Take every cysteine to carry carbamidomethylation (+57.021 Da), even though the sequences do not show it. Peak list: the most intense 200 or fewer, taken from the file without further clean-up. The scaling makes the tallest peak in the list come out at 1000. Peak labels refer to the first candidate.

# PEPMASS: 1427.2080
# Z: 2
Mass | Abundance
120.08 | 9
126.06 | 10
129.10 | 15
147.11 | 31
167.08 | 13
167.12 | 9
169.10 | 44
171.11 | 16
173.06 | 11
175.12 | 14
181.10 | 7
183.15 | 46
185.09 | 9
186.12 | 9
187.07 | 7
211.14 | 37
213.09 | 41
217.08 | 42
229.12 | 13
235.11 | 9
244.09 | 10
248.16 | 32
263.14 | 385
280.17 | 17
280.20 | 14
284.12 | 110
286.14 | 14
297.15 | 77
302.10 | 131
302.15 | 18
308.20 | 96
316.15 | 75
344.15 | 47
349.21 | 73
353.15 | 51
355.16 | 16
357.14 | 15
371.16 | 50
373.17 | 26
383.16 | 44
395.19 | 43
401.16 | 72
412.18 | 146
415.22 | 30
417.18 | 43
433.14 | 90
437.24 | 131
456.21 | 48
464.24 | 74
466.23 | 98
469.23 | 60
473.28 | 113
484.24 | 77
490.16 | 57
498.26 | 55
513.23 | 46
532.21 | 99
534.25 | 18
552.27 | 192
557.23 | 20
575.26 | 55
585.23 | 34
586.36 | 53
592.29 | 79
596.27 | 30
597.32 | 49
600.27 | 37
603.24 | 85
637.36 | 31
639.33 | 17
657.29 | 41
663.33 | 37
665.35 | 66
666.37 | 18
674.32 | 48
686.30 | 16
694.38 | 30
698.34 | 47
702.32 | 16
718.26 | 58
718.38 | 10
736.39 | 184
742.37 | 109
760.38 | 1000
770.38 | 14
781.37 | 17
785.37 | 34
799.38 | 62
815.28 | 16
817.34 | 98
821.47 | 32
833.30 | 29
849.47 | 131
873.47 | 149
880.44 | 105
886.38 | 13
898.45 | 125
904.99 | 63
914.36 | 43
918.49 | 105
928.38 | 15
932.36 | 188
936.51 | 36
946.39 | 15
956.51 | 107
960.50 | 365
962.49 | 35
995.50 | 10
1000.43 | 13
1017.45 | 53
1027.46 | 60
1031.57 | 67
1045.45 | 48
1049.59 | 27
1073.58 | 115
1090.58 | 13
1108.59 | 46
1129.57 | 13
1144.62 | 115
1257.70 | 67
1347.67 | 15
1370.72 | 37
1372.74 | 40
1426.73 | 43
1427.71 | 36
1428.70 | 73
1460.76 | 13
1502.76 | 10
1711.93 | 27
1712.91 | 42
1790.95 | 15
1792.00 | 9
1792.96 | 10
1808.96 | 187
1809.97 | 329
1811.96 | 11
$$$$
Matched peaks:
y1 +K: 147.11
y2 +T: 248.16
y3 +T: 349.21
y4 +D: 464.24
y5 +Q: 592.29
y6 +A: 663.33
y7 +P: 760.38
y8 +L: 873.47
y9 +S: 960.50
y10 +I: 1073.58
y11 +A: 1144.62
y12 +L: 1257.70
y13 +D: 1372.74
y16 +PIE: 1711.93
y17 +P: 1808.96
y17(2+): 904.99
b4: 401.16
b5 +M: 532.21
b7 +GL: 702.32
b8 +D: 817.34
b9 +D: 932.36
b10 +L: 1045.45
y1-18: 129.10
y5-17: 575.26
y7-18: 742.37
y17-18: 1790.95
b4-18: 383.16
b9-18: 914.36
b10-18: 1027.46
a4: 373.17
a7: 674.32
a10: 1017.45
int PA: 169.10
int GL: 171.11
int N[Deamidated]G: 173.06
int LP-28: 183.15
int GE: 187.07
int LP: 211.14
int DT: 217.08
int LD: 229.12
int QD: 244.09
int GLD: 286.14
int PAQ: 297.15
int N[Deamidated]GE: 302.10
int MGL: 302.15
int LPP: 308.20
int LDD: 344.15
int PAQD: 412.18
int MGLD: 417.18
int N[Deamidated]GEM: 433.14
int PPIE: 437.24
int PAQDT: 513.23
int PPIED: 552.27
int PIEDLA: 639.33
int PPIEDL: 665.35
y17 iso1: 1809.97
Matches:
1. VN[Deamidated]GEMGLDDLPPIEDLAISLPAQDTTK 95%
Calculated mass: 2852.4001 Da | Precursor error: +0.5 ppm | Share of listed intensity explained: 59% | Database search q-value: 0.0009 | Neutral mass: 2852.401 Da

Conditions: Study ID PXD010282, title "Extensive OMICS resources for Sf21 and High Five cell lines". The study covers Spodoptera frugiperda and Trichoplusia ni. Conditions of this sample: strain: Sf21; material: cells; extract: tryptic peptides, high pH reversed-phase prefractionated; method: MaxQuant Andromeda peak list, HCD FTMS. The protease here was trypsin. The peak lists were processed by MaxQuant, which moves fragments of known charge to their 1+ m/z.